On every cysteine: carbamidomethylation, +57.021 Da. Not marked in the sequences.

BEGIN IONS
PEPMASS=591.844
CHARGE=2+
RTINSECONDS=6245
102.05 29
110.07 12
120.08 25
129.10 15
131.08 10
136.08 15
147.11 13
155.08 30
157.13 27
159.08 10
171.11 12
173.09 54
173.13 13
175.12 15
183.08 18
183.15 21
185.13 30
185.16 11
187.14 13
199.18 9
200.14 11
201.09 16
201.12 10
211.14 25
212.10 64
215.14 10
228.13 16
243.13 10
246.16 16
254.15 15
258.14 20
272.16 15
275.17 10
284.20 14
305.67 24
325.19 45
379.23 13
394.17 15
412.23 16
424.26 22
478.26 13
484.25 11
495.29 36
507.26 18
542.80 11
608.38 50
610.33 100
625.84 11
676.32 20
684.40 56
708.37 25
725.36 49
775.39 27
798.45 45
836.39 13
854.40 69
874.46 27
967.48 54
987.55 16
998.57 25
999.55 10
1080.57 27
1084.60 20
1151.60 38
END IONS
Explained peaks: a2 = 157.13; y1 = 175.12; b2 = 185.13; b3-18 = 254.15; b3 = 272.16; y6 = 684.40; y7 = 798.45; y9 = 998.57
Best match: LASINPADLLR
Confidence: 0.90
PTMs: none; Calculated monoisotopic mass: 1181.6768 Da; Bond coverage: 5 of 10; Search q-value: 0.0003
Probably mixed in: EAPNLVALLEDPTHQK (3+), giving y1 = 147.11; b2 = 201.09; y2 = 275.17; y3 = 412.23; y5 = 610.33; y6 = 725.36; y7 = 854.40; y8 = 967.48; y9 = 1080.57; y10 = 1151.60

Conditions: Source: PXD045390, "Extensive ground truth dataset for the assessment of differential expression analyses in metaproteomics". FASP (pure cultures, matrix 1) or S-Trap (matrices 2, 3) lysis and tryptic digestion, C18 desalting; peptides mixed at defined ratios; 1 µg on 75 cm C18 nanoLC, 140 min gradient, Orbitrap Exploris 480 DDA top15. Protease used: trypsin. Spectra were recorded on Orbitrap Exploris 480 using HCD fragmentation.